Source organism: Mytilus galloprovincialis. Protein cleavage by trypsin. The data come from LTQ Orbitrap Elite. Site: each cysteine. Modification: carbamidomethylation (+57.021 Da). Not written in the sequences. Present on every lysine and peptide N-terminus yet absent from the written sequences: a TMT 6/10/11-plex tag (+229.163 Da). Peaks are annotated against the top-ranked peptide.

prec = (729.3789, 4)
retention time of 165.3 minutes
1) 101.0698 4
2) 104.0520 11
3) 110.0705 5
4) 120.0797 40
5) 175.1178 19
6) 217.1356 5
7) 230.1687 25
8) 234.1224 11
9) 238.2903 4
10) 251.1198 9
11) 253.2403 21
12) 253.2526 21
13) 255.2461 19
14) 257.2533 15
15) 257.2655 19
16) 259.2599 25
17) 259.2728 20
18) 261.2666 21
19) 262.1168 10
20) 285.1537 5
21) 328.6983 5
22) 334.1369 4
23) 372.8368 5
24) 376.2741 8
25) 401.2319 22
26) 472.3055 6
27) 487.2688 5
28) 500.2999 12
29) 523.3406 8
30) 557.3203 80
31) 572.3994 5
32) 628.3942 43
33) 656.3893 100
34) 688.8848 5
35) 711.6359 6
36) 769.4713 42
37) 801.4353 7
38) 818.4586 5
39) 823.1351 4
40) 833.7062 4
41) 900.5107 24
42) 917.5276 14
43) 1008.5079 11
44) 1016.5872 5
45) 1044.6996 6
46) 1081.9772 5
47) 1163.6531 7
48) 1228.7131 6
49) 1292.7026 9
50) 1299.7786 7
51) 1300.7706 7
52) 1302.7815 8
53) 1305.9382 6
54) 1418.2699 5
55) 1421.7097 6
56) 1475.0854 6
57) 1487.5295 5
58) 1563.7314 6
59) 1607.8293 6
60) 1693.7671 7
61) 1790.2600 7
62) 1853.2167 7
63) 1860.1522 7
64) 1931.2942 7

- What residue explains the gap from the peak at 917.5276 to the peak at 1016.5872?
  Subtraction gives 99.0596, which matches the residue mass of valine (V) (99.0684).

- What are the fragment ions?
  y1 +R: 175.1178
y5: 818.4586
y6 +V: 917.5276
y7 +V: 1016.5872
y8 +F: 1163.6531
y9 +E: 1292.7026
b2 +GN: 401.2319
b3 +V: 500.2999
b4 +G: 557.3203
b5 +V: 656.3893
b6 +I: 769.4713
b7 +M: 900.5107
y5-NH3: 801.4353
a3: 472.3055
a5: 628.3942
FN-CO internal: 234.1224
FN internal: 262.1168
FGE internal: 334.1369
Q immonium: 101.0698
M immonium: 104.0520
F immonium: 120.0797
tag ion: 230.1687

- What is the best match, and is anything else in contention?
  GNVGVIMFNFGEQEFVVNKGDR
Match confidence: 90%

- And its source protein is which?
  Deoxyuridine 5'-triphosphate nucleotidohydrolase (MGAL_10B011480, A0A8B6GLS4), residues 102 to 123 (other genes whose proteins hold it: 1).

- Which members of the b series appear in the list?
  b2, b3, b4, b5, b6 and b7.

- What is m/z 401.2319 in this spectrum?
  m/z 401.2319 corresponds to b2, i.e. the first 2 residues (GN), charge 1+.